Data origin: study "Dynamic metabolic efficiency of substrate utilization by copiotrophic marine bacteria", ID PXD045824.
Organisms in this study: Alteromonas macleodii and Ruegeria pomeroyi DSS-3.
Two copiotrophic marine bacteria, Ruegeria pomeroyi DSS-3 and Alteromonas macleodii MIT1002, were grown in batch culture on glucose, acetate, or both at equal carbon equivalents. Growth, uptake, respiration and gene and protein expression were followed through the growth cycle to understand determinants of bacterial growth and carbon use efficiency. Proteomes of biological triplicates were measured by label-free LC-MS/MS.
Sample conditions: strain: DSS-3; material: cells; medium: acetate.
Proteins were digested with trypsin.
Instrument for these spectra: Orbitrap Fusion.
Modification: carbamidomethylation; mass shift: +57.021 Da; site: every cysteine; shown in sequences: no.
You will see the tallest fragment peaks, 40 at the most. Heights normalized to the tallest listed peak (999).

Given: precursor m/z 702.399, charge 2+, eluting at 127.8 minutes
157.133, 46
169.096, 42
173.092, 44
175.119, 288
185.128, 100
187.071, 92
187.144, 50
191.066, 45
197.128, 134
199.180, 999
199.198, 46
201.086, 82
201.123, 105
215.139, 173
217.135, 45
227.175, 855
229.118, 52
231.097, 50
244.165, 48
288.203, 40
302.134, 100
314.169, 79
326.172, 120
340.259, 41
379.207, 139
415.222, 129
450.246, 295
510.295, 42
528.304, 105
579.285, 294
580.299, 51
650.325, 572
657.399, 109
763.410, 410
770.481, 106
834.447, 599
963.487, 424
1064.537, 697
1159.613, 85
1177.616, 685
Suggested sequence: LILTEALAEAGFR (confidence 0.99)
Modified residues: none | Intensity explained: 86% | Protein match: DNA-binding response regulator (SPO3298, Q5LNB4) | Location: 17-29 | Precursor neutral mass: 1402.783 Da | Residues whose order the peaks leave open: G11-F12
Fragment annotation:
- y1 +R, 175.119
- y3 +GF, 379.207
- y4 +A, 450.246
- y5 +E, 579.285
- y6 +A, 650.325
- y7 +L, 763.410
- y8 +A, 834.447
- y9 +E, 963.487
- y10 +T, 1064.537
- y11 +L, 1177.616
- b2 +LI, 227.175
- b3 +L, 340.259
- y11-H2O, 1159.613
- a2, 199.180
- int AL-CO, 157.133
- int EA-CO, 173.092
- int AL, 185.128
- int LT-CO, 187.144
- int LT-H2O, 197.128
- int EA, 201.086
- int LT, 215.139
- int TE, 231.097
- int TEA, 302.134
- int EAL, 314.169